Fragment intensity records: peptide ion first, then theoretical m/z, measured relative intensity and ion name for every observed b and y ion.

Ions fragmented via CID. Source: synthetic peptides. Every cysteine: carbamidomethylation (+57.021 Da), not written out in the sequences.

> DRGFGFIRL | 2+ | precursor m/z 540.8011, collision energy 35
(272.1353,3) "b2"
(401.2871,1) "y3"
(475.2538,14) "b8++"
(476.2252,9) "b4"
(483.2876,100) "y8++"
(605.3770,4) "y5"
(680.3151,4) "b6"
(752.4454,2) "y6"
(793.3992,5) "b7"
(809.4669,10) "y7"

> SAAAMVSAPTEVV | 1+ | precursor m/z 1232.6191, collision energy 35
(346.1973,1) "y3"
(432.1911,2) "b5"
(531.2595,10) "b6"
(544.2977,69) "y5"
(615.3348,20) "y6"
(618.2916,9) "b7"
(689.3287,60) "b8"
(702.3668,30) "y7"
(801.4352,13) "y8"
(887.4291,3) "b10"
(932.4758,11) "y9"
(1003.5129,5) "y10"
(1016.4717,59) "b11"
(1074.5499,4) "y11"
(1115.5402,100) "b12"

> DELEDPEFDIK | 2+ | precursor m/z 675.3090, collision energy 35
(245.0768,29) "b2"
(260.1969,5) "y2"
(358.1609,30) "b3"
(375.2238,9) "y3"
(487.2035,34) "b4"
(522.2922,5) "y4"
(553.2742,48) "y9++"
(602.2304,31) "b5"
(617.7955,5) "y10++"
(651.3348,3) "y5"
(748.3876,59) "y6"
(828.3257,4) "b7"
(863.4146,100) "y7"
(975.3942,12) "b8"
(992.4571,68) "y8"
(1090.4211,11) "b9"
(1105.5411,40) "y9"
(1203.5052,20) "b10"

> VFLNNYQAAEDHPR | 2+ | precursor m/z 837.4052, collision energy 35
(247.1441,3) "b2"
(272.1717,23) "y2"
(360.2282,13) "b3"
(409.2306,61) "y3"
(462.2201,6) "y8++"
(474.2711,10) "b4"
(524.2576,23) "y4"
(543.7518,23) "y9++"
(588.3140,6) "b5"
(653.3002,74) "y5"
(657.7947,39) "y11++"
(701.8229,6) "b12++"
(714.3367,100) "y12++"
(724.3373,74) "y6"
(750.3493,6) "b13++"
(751.3774,19) "b6"
(787.8710,16) "y13++"
(795.3744,90) "y7"
(879.4359,10) "b7"
(923.4330,77) "y8"
(1021.5101,6) "b9"
(1086.4963,42) "y9"
(1150.5527,16) "b10"
(1200.5392,23) "y10"
(1265.5797,10) "b11"
(1314.5822,42) "y11"
(1402.6385,42) "b12"
(1499.6914,68) "b13"

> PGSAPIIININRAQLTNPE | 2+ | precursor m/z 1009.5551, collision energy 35
(313.1506,5) "b4"
(359.1561,8) "y3"
(460.2038,5) "y4"
(523.2875,8) "b6"
(573.2878,8) "y5"
(623.8669,5) "b12++"
(636.3715,16) "b7"
(701.3464,8) "y6"
(723.4148,13) "b14++"
(749.4556,18) "b8"
(772.3835,5) "y7"
(779.9568,26) "b15++"
(804.9570,3) "y14++"
(830.4807,66) "b16++"
(853.4834,3) "y15++"
(863.4985,8) "b9"
(887.5021,100) "b17++"
(928.4847,16) "y8"
(936.0285,11) "b18++"
(961.0287,3) "y18++"
(976.5826,8) "b10"
(1042.5276,26) "y9"
(1090.6255,3) "b11"
(1155.6117,13) "y10"
(1246.7267,26) "b12"
(1269.6545,47) "y11"
(1317.7638,21) "b13"
(1382.7386,37) "y12"
(1445.8223,32) "b14"
(1495.8228,18) "y13"
(1558.9064,26) "b15"
(1659.9541,18) "b16"
(1705.9596,21) "y15"
(1773.9969,13) "b17"

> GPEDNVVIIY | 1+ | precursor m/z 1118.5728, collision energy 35
(399.1510,3) "b4"
(513.1940,2) "b5"
(612.2624,8) "b6"
(711.3308,9) "b7"
(824.4149,48) "b8"
(835.4560,2) "y7"
(937.4989,100) "b9"